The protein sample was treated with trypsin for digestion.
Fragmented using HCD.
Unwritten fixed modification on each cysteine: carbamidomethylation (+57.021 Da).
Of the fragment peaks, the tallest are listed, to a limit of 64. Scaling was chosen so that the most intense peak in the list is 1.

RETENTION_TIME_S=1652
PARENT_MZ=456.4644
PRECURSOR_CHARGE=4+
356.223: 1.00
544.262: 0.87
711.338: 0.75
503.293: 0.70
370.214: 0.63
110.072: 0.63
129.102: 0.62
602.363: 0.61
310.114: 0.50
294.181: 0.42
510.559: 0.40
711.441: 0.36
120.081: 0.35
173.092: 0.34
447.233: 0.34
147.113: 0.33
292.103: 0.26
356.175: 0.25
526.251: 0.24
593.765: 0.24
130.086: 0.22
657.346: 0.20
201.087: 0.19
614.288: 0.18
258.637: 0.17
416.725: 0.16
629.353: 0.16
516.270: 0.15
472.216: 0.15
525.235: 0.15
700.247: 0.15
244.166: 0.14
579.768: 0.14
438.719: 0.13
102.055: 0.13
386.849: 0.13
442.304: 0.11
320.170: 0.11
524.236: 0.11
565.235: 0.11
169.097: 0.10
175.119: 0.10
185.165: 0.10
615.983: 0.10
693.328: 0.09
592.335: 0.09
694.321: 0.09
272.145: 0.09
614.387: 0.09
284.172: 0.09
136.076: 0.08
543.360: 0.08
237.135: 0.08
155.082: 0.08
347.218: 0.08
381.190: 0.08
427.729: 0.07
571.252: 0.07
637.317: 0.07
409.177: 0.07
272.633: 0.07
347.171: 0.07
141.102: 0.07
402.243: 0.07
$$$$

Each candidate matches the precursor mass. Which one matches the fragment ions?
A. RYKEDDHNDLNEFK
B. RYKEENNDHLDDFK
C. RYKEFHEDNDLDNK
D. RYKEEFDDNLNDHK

RYKEENNDHLDDFK, labeled B. For the b and y ions, the match counts are 4 for A, 9 for B, 2 for C and 3 for D.

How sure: 99%
Annotated peaks:
| m/z | ion |
|---|---|
| 102.055 | immonium E |
| 110.072 | immonium H |
| 120.081 | immonium F |
| 129.102 | y1-H2O+ |
| 130.086 | y1-NH3+ |
| 136.076 | immonium Y |
| 147.113 | y1+ |
| 294.181 | y2+ |
| 320.170 | b2+ |
| 472.216 | b11+++ |
| 510.559 | b12+++ |
| 524.236 | y4+ |
| 525.235 | b8++ |
| 593.765 | b9++ |
| 637.317 | y5+ |